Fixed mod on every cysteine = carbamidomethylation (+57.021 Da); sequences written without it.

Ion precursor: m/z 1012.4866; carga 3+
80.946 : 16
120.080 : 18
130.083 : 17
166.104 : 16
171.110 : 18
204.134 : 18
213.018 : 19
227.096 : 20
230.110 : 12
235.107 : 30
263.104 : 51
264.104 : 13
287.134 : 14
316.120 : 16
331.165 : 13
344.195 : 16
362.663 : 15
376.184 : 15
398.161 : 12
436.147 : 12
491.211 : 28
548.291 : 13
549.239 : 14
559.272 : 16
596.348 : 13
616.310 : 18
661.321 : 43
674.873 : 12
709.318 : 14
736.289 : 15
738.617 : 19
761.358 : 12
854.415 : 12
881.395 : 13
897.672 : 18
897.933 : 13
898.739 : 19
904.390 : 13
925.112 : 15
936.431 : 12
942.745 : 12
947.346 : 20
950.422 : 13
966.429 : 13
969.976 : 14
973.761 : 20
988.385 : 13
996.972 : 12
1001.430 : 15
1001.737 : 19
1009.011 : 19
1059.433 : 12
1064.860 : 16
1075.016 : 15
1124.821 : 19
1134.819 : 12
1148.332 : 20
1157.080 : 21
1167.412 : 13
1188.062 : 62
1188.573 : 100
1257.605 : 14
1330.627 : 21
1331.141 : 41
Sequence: DFLDGLPEALEEYHDM(ox)ITSNEILQAR (60%)
What each peak is:
imm F: 120.080
a2: 235.107
b2: 263.104
b3: 376.184
b4: 491.211
b6: 661.321
y24³⁺: 925.112
y18²⁺: 1075.016
y20²⁺: 1188.062
y20²⁺ M+1: 1188.573
y23²⁺: 1330.627

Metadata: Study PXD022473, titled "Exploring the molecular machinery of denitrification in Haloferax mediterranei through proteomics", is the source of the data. The sample is from Haloferax mediterranei ATCC 33500. Conditions of this sample: strain: R-4 (ATCC 33500); material: membrane fraction (detergent micelles); genotype: wild type; treatment: anaerobic with 50 mM nitrate (denitrifying); time: 6 days anaerobic incubation; medium: 20% salt water with 0.5% yeast extract; extract: Triton X-100 solubilised membrane proteins; method: reversed-phase peptide LC, positive ESI QTOF, Auto MS/MS. Enzyme used for proteolysis: trypsin. Dissociation method: CID.